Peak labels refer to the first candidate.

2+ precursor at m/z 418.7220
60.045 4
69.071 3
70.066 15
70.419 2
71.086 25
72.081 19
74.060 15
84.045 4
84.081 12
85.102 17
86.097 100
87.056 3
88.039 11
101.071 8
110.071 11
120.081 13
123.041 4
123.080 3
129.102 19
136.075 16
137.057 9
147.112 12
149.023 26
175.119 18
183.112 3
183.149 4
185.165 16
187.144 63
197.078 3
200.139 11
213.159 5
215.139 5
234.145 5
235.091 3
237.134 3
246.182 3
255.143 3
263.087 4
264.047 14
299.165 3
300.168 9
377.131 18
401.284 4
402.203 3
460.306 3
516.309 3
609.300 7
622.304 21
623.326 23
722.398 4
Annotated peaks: 147.112 y1, 234.145 y2, 460.306 y4, 609.300 y5, 722.398 y6, 377.131 b3, 129.102 y1-H2O, 87.056 a1, 200.139 a2, 60.045 immonium S, 84.081 immonium K-NH3, 86.097 immonium L/I
Putative peptide: NLC(+45.99)LLSK (95%)
Modified residues: methylthio (MMTS) blocking on C3
Elemental formula: C35H65N9O10S2
Calculated mass: 835.4296 Da
Error: -0.2 ppm
Bonds covered: 5 of 6
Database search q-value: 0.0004
Protein: Histone acetyltransferase ESA1 (ESA1, Q08649)
Location: 250-256
Protein's organism: Saccharomyces cerevisiae
Measured neutral mass: 835.429 Da
Order taken from the database: none

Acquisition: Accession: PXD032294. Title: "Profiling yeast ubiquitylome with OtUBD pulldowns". Species: Saccharomyces cerevisiae. The sample: material: whole cell lysate, affinity pulldown eluate; medium: YPD; time: mid-exponential phase. Digestion: trypsin. The instrument in this experiment was Q Exactive.